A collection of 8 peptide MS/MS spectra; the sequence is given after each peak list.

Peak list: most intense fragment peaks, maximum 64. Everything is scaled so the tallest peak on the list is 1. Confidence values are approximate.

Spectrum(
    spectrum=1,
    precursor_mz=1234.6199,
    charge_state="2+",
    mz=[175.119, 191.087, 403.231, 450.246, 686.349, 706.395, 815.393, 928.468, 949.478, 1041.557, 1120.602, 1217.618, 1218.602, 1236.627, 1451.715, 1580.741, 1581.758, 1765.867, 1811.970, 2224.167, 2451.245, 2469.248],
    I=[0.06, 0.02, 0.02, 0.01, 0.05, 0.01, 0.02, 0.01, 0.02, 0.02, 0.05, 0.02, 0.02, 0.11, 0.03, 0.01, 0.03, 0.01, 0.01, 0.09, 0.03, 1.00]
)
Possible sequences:
  FVTDGLAALEGHTDLIEPADLDR (90%)
PTMs: none; Precursor neutral mass: 2467.225 Da
Peaks accounted for: y1 = 175.12, y3 = 403.23, y6 = 686.35, y7 = 815.39, y8 = 928.47, y9 = 1041.56, y13 = 1451.72

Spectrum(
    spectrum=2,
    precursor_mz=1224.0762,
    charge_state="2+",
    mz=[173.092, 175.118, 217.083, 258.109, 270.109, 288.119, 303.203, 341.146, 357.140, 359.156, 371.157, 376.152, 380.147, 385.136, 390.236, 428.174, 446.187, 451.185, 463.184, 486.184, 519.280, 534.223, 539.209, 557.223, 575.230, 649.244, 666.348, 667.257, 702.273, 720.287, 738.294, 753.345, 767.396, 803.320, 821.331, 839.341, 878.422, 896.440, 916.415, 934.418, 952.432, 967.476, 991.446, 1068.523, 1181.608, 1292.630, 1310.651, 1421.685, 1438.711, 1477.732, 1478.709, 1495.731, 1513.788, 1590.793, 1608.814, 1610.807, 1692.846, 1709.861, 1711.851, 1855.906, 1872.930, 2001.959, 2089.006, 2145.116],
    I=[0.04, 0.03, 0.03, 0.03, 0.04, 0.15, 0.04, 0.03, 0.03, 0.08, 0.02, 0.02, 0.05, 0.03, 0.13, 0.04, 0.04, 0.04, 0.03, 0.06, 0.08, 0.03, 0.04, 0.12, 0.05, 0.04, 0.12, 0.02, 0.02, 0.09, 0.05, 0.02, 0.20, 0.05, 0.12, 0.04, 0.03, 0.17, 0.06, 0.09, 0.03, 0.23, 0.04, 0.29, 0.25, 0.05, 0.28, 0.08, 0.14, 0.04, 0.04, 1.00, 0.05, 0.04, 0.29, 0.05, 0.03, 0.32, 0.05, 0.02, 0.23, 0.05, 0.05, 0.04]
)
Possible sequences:
  TADASEYTLGQELTAETFESGVK (99%)
PTMs: none; Precursor neutral mass: 2446.138 Da
Peaks accounted for: b2 = 173.09, internal SE = 217.08, internal QE = 258.11, b3-H2O = 270.11, b3 = 288.12, y3 = 303.20, b4-H2O = 341.15, b4 = 359.16, internal SEY = 380.15, y4 = 390.24, b5-H2O = 428.17, b5 = 446.19, internal ASEY = 451.19, y5 = 519.28, b6-H2O = 557.22, b6 = 575.23, y6 = 666.35, b7-H2O = 720.29, b7 = 738.29, y7 = 767.40, b8-H2O = 821.33, b8 = 839.34, y8-H2O = 878.42, y8 = 896.44, b9-H2O = 934.42, b9 = 952.43, y9 = 967.48, b10-H2O = 991.45, y10 = 1068.52, y11 = 1181.61, y12-H2O = 1292.63, y12 = 1310.65, y13-NH3 = 1421.69, y13 = 1438.71, y14-H2O = 1477.73, y14-NH3 = 1478.71, y14 = 1495.73, y15-H2O = 1590.79, y15 = 1608.81, y16-NH3 = 1692.85, y16 = 1709.86, y17-NH3 = 1855.91, y17 = 1872.93, y18 = 2001.96, y19 = 2089.01

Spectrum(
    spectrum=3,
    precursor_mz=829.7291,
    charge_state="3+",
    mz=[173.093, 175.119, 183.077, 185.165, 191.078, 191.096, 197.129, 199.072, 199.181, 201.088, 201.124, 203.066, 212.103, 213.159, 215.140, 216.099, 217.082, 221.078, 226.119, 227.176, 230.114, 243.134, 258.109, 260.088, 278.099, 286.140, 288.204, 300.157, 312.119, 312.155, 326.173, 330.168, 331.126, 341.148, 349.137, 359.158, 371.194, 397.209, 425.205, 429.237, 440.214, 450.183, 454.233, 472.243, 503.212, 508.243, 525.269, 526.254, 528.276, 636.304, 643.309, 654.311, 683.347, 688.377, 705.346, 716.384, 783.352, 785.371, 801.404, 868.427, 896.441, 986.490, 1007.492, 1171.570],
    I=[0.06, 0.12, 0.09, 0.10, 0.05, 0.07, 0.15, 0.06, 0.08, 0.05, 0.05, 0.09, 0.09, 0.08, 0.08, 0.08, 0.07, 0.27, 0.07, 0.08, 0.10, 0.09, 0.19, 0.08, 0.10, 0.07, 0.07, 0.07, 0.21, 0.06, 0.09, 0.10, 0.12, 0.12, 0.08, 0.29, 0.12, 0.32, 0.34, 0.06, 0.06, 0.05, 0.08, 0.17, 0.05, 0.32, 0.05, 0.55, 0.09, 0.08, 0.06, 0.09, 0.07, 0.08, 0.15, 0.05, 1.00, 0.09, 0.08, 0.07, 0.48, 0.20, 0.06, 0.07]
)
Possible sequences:
  (pyro)-QAEITQEISEIVGGASALADATAGSD (90%)
PTMs: cyclisation to pyroglutamate on the N-terminus; Precursor neutral mass: 2486.165 Da
Peaks accounted for: internal AT = 173.09, b2 = 183.08, internal IV-CO = 185.17, internal IT-H2O = 197.13, internal SE-H2O = 199.07, internal AE = 201.09, internal IS = 201.12, y2-H2O = 203.07, internal TQ-H2O = 212.10, internal IV = 213.16, internal IT = 215.14, internal GAS = 216.10, internal SE = 217.08, y2 = 221.08, internal TQ = 230.11, internal EI = 243.13, internal QE = 258.11, y3-H2O = 260.09, y3 = 278.10, internal LAD = 300.16, b3 = 312.12, internal EIS-H2O = 312.16, internal EIS = 330.17, y4-H2O = 331.13, internal TQE-H2O = 341.15, y4 = 349.14, internal TQE = 359.16, internal QEI = 371.19, a4 = 397.21, b4 = 425.21, internal SEIV = 429.24, y5 = 450.18, internal EITQ = 472.24, y6-H2O = 503.21, b5-H2O = 508.24, b5 = 526.25, b6-H2O = 636.30, b6 = 654.31, b7 = 783.35, b8 = 896.44

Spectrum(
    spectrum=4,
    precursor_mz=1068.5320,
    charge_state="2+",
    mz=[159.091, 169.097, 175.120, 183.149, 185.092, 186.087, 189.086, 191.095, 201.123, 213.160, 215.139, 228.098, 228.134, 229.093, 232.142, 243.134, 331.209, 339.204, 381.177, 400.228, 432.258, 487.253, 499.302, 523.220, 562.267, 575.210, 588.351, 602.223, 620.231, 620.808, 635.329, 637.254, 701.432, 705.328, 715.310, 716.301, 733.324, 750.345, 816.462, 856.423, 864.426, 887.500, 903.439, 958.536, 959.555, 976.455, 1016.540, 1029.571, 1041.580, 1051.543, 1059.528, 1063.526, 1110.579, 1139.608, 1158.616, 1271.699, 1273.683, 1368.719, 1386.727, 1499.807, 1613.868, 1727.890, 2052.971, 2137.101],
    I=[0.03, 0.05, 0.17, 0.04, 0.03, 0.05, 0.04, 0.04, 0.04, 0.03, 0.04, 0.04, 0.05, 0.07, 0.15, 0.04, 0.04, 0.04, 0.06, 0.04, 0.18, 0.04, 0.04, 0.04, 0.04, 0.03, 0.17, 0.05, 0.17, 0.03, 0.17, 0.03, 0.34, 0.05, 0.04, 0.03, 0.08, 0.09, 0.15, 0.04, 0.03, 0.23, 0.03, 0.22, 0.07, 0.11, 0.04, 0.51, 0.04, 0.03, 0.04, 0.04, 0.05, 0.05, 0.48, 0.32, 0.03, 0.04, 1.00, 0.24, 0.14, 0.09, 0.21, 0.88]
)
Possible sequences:
  STGYNNIDLEAAADLGVTVGR (99%)
PTMs: none; Precursor neutral mass: 2135.049 Da
Peaks accounted for: y1 = 175.12, b2 = 189.09, internal VT = 201.12, internal LE-CO = 215.14, b3-H2O = 228.10, internal NI = 228.13, internal NN = 229.09, y2 = 232.14, internal LE = 243.13, y3 = 331.21, y4 = 432.26, b5 = 523.22, y6 = 588.35, b6-NH3 = 620.23, b6 = 637.25, y7 = 701.43, b7-NH3 = 733.32, b7 = 750.35, y8 = 816.46, y9 = 887.50, y10 = 958.54, y11 = 1029.57, p-H2O++ = 1059.53, y12 = 1158.62, y13 = 1271.70, y14-H2O = 1368.72, y14 = 1386.73, y15 = 1499.81, y16 = 1613.87, y17 = 1727.89

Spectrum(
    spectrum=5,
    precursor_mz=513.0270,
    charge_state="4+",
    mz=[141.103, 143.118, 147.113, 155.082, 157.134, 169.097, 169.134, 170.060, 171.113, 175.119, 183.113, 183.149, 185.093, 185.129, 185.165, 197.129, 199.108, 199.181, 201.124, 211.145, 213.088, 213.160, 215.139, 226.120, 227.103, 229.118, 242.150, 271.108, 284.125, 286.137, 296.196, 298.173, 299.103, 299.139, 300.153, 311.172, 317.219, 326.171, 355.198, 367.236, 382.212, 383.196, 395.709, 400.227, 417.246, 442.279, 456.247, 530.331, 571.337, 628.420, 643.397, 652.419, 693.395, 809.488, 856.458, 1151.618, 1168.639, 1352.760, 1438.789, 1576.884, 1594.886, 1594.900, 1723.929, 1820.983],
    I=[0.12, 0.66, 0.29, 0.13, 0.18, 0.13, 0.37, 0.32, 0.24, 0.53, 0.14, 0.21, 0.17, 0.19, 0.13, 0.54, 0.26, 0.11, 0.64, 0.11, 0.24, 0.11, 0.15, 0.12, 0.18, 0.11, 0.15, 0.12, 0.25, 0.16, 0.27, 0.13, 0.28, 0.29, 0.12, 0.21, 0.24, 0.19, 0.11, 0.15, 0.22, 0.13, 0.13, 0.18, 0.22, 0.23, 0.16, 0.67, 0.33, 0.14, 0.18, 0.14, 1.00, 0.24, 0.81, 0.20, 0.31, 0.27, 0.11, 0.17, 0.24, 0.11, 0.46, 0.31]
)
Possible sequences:
  DLPEEIALPFDRPRPQR (99%)
PTMs: none; Precursor neutral mass: 2048.079 Da
Peaks accounted for: y1 = 175.12, a2 = 201.12, b2 = 229.12, b3 = 326.17, y3 = 400.23, y6 = 809.49, y9-NH3 = 1151.62, y9 = 1168.64, y11 = 1352.76, y13-H2O = 1576.88, y13 = 1594.89, y14 = 1723.93, y15 = 1820.98

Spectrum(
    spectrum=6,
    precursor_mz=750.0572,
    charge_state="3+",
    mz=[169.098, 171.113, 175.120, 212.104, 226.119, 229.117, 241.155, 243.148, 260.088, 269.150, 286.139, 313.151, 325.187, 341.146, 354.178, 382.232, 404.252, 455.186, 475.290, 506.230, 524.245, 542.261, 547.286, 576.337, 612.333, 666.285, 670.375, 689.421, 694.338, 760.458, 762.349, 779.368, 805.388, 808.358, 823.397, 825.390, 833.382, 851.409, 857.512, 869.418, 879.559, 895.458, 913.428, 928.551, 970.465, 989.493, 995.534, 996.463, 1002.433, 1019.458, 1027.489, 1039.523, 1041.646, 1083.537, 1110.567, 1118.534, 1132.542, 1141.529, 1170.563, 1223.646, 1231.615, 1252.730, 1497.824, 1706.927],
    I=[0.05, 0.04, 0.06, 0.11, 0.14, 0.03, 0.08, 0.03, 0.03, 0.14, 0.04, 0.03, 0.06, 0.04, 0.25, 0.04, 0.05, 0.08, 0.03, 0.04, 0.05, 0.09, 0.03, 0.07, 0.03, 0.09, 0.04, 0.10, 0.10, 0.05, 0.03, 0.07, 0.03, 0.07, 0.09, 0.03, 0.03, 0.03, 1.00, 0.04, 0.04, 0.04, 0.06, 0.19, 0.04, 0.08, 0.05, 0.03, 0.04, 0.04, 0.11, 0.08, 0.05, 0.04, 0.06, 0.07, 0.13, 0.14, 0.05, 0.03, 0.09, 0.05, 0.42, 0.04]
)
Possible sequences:
  STPQQPQDNPNLAPALTATGVK (99%)
PTMs: none; Precursor neutral mass: 2247.150 Da
Peaks accounted for: b3 = 286.14, internal PNL = 325.19, internal PQD = 341.15, internal PQQ = 354.18, y4 = 404.25, y5 = 475.29, b5-H2O = 524.25, b5 = 542.26, y6 = 576.34, internal PQDNPN = 666.29, y7 = 689.42, y8 = 760.46, y9 = 857.51, y10 = 928.55, y13 = 1252.73, y17 = 1706.93

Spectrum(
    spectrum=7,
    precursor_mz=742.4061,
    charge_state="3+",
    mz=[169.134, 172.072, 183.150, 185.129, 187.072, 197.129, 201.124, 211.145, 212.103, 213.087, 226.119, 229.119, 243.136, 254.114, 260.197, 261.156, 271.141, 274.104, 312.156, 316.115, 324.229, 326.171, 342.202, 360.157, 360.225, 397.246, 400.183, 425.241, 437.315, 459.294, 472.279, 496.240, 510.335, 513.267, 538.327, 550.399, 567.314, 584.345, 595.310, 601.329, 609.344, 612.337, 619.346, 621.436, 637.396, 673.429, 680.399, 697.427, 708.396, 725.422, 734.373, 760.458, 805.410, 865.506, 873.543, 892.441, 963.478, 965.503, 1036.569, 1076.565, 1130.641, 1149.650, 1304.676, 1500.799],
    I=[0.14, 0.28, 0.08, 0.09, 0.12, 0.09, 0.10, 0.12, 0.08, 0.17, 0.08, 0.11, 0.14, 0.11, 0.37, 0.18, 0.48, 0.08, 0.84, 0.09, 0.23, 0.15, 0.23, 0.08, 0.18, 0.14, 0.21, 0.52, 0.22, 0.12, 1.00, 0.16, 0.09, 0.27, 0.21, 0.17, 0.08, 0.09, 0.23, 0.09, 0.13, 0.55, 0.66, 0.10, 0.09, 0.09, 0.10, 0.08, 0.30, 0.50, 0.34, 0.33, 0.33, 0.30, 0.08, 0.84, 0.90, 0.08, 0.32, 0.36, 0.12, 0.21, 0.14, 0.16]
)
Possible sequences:
  NGVELVLPVDILASADFPDLK (99%)
PTMs: none; Precursor neutral mass: 2224.196 Da
Peaks accounted for: internal PV-CO = 169.13, b2 = 172.07, internal LP-CO = 183.15, internal LA = 185.13, internal AD = 187.07, internal PV = 197.13, internal VE-CO = 201.12, internal LP = 211.15, internal PD = 213.09, internal VE = 229.12, internal EL = 243.14, b3-NH3 = 254.11, y2 = 260.20, b3 = 271.14, internal SAD = 274.10, internal PVD = 312.16, internal PDL = 326.17, internal VEL = 342.20, internal DFP = 360.16, b4 = 400.18, internal LPVD = 425.24, y4 = 472.28, b5-NH3 = 496.24, b5 = 513.27, internal PVDIL = 538.33, a6 = 584.35, b6-NH3 = 595.31, y5-H2O = 601.33, b6 = 612.34, y5 = 619.35, a7 = 697.43, b7-NH3 = 708.40, b7 = 725.42, y6 = 734.37, y7 = 805.41, y8 = 892.44, y9 = 963.48, b10 = 1036.57, y10 = 1076.57, b11 = 1149.65, y12 = 1304.68, y14 = 1500.80

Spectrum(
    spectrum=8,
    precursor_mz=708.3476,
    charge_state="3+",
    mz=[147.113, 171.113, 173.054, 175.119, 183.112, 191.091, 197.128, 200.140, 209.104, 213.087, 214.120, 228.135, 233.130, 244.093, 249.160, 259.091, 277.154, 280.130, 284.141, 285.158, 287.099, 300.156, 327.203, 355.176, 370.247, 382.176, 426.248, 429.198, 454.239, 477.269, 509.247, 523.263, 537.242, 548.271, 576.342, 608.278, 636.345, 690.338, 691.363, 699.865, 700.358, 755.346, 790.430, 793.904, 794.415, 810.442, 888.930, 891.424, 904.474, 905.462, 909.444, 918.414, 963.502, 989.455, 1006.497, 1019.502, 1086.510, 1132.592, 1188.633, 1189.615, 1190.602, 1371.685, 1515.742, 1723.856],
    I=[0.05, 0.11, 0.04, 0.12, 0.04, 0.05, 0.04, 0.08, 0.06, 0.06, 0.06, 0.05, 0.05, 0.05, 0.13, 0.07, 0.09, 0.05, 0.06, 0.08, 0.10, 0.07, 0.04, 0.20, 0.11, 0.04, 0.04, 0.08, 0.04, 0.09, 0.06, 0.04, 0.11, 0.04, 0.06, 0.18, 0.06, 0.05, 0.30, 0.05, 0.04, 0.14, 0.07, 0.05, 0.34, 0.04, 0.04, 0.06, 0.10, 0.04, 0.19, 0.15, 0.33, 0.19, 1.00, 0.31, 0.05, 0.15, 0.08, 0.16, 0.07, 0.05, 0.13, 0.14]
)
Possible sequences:
  DGNLHAFYAKPDGTLQYGR (99%)
PTMs: none; Precursor neutral mass: 2122.021 Da
Peaks accounted for: b2 = 173.05, y1 = 175.12, internal AK = 200.14, internal HA = 209.10, internal PD = 213.09, internal NL = 228.14, internal GNL = 285.16, b3 = 287.10, b4-H2O = 382.18, a5 = 509.25, y4 = 523.26, b5 = 537.24, b6 = 608.28, y5 = 636.35, b7 = 755.35, y14++ = 793.90, y7 = 794.42, y8-H2O = 891.42, y8 = 909.44, b8 = 918.41, b9 = 989.46, y9 = 1006.50, y15 = 1723.86

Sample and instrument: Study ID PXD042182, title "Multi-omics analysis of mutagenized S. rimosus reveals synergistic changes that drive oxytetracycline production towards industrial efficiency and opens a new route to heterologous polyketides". The sample comes from Streptomyces rimosus subsp. rimosus. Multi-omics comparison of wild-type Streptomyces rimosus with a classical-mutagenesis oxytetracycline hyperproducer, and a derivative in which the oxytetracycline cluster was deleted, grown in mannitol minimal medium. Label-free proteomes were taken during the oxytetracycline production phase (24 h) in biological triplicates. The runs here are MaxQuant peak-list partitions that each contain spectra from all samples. The peptides result from digestion with trypsin. Instrument of acquisition: Q Exactive HF. The peak lists were processed by MaxQuant, which moves fragments of known charge to their 1+ m/z.